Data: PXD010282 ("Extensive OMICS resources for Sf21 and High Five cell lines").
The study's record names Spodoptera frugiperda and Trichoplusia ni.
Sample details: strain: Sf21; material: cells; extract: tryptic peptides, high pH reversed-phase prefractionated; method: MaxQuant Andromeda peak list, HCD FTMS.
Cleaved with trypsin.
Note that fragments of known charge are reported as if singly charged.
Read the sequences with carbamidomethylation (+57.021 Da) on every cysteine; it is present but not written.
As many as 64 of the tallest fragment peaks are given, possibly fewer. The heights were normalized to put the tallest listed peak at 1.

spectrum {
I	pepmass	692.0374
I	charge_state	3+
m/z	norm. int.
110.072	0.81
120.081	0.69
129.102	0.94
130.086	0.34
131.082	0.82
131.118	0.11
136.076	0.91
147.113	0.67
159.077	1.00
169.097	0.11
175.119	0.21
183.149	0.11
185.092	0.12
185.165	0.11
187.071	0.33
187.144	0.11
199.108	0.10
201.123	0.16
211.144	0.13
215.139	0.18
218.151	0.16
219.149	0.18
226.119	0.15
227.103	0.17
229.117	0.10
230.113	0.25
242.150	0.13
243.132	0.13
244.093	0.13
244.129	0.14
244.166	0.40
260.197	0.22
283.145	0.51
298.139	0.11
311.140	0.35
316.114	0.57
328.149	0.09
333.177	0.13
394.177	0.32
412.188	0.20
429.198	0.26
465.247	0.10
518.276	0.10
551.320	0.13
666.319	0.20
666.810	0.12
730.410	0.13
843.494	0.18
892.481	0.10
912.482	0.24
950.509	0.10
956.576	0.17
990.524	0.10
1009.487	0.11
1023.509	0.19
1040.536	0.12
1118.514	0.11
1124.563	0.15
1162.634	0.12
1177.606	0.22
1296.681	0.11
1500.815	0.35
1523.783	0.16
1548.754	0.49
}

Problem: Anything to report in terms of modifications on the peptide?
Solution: Modifications to report: none.

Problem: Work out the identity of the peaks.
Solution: 147.113 y1+ +K | 260.197 y2+ +L | 551.320 y4+ +QY | 912.482 y7+ +FVD | 1040.536 y8+ +Q | 1177.606 y9+ +H | 1500.815 y12+ +PLL | 159.077 b2+ +SA | 230.113 b3+ +A | 1523.783 b14+ | 129.102 y1-H2O+ | 130.086 y1-NH3+ | 1023.509 y8-NH3+ | 131.082 a2+ | 183.149 PL-CO internal | 211.144 PL internal | 244.093 DQ internal | 244.129 DK internal | 110.072 imm. H | 120.081 imm. F | 136.076 imm. Y

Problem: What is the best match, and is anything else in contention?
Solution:
1. SAATDKPLLHQFVDQYLK (prob. 0.99)

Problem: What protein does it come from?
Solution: DNA-directed RNA polymerase III subunit RPC3 (LOC118271117, A0A9R0DRC6, Spodoptera frugiperda), residues 269 to 286 (other genes whose proteins hold it: 1).